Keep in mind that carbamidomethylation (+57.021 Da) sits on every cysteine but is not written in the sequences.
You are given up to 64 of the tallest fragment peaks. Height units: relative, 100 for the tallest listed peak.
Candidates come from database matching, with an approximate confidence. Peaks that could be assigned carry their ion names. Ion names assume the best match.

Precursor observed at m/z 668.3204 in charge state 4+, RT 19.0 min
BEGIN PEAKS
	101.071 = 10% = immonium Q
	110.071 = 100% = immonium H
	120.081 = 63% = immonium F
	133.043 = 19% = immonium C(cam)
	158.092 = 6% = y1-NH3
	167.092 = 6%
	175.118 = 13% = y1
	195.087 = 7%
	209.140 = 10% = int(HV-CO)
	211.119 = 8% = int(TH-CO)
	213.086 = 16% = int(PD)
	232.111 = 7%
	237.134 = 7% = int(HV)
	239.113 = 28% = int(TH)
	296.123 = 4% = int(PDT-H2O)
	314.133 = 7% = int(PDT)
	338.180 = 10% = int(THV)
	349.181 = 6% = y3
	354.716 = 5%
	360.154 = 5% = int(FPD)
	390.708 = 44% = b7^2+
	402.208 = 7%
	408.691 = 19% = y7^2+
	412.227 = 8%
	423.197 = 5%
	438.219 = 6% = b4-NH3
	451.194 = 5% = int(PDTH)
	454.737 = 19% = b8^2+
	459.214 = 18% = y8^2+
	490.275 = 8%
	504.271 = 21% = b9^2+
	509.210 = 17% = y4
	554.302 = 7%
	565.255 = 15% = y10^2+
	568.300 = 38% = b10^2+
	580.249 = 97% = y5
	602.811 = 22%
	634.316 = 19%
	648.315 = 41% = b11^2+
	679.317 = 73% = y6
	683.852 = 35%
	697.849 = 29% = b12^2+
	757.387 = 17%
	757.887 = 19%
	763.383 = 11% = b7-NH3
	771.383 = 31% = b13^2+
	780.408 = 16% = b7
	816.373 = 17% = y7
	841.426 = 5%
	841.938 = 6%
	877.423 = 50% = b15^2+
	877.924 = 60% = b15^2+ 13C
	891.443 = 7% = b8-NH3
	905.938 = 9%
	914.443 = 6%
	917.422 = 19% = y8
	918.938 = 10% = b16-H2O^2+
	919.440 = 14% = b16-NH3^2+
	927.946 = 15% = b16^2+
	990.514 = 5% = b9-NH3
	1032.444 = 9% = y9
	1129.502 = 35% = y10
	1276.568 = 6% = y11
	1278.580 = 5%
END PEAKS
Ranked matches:
* (fo)-RGGRPLDQVQCVFPDTHVACSSR, probability 65%
Precursor neutral mass: 2669.252 Da

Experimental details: Species: Mus musculus. The digest was prepared with trypsin. Instrument: Q Exactive HF; fragmentation: HCD.